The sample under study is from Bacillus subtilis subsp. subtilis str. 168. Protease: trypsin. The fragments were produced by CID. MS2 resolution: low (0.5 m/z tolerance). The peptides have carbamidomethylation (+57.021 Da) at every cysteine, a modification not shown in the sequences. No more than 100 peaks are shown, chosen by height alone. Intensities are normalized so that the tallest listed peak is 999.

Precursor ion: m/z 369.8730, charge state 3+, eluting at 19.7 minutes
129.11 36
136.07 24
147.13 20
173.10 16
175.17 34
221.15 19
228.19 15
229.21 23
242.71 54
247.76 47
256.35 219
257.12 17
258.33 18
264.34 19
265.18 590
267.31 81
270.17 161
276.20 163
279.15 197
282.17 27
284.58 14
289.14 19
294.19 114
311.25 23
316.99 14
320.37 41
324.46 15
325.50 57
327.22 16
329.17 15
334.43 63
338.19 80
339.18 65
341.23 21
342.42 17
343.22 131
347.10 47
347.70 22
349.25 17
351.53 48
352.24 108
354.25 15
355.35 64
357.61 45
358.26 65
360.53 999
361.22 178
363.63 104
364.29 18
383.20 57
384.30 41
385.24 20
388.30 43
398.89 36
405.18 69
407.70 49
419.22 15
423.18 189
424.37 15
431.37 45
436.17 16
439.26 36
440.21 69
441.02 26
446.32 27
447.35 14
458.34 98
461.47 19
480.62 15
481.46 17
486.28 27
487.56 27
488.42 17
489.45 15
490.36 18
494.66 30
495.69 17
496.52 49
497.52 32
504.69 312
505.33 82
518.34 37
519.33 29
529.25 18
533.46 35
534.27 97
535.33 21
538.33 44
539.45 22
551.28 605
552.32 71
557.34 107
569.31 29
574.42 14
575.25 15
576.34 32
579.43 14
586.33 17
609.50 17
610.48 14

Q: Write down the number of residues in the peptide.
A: 9 residues long.

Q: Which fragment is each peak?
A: 129.11 = y1-H2O | 267.31 = y4-H2O(2+) | 270.17 = b5-H2O(2+) | 276.20 = y4(2+) or y2-H2O | 279.15 = b5(2+) | 294.19 = y2 | 343.22 = b6(2+) | 405.18 = y3-H2O | 423.18 = y3 | 424.37 = y3+i | 458.34 = b4 | 504.69 = y8(2+) | 534.27 = y4-NH3 | 535.33 = y4-NH3+i | 551.28 = y4 | 552.32 = y4+i | 557.34 = b5

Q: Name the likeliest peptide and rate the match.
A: VKETVQEFK
Confidence: firm

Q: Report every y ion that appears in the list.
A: y2, y3, y4 and y8.